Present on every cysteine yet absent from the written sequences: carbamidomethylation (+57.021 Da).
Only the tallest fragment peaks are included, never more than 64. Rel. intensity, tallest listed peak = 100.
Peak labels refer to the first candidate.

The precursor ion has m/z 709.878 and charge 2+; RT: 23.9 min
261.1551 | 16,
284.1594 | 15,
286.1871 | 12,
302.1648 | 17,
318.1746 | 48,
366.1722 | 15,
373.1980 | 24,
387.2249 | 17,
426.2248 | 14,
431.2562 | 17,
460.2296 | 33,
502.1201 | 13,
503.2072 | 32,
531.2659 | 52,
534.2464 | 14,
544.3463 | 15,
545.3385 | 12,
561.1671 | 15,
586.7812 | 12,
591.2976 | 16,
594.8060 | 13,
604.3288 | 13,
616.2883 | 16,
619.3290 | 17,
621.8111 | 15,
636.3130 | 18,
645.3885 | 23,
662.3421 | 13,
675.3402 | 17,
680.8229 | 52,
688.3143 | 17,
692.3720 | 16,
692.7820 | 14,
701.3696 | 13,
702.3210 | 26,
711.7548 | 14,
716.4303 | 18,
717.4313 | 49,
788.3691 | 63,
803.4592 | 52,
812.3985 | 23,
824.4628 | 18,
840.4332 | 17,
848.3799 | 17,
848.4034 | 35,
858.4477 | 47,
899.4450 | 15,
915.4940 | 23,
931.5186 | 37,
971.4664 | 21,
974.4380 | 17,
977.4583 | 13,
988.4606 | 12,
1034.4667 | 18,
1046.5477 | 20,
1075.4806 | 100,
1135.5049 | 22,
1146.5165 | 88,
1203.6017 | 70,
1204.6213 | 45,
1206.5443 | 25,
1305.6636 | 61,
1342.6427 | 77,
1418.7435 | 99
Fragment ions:
y2 261.1551
b3-H2O 284.1594
y3 318.1746
y4 431.2562
y5 544.3463
b6 616.2883
y6 645.3885
parent-NH3^2+ 701.3696
y7 716.4303
y8 803.4592
y9 931.5186
b10-NH3 971.4664
y10 1046.5477
y12 1204.6213
y13 1305.6636
parent 1418.7435
Suggested sequence: ITSADQSATLIGNK
Match confidence: 99%
Runners-up: n/a
Modifications: none
Explained intensity: 29%
Bonds covered: 11 of 13
Organism: Caulobacter vibrioides
Residues the ladder does not order: S3-A4, N13-K14

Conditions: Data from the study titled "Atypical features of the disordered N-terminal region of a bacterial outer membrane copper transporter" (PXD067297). The origin of the sample is Caulobacter vibrioides NA1000. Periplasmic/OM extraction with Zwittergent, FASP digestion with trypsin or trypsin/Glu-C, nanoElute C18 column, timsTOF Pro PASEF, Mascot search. Experimental condition: strain: NA1000; medium: PYE. Digestion: trypsin. The mass spectrometer was timsTOF Pro.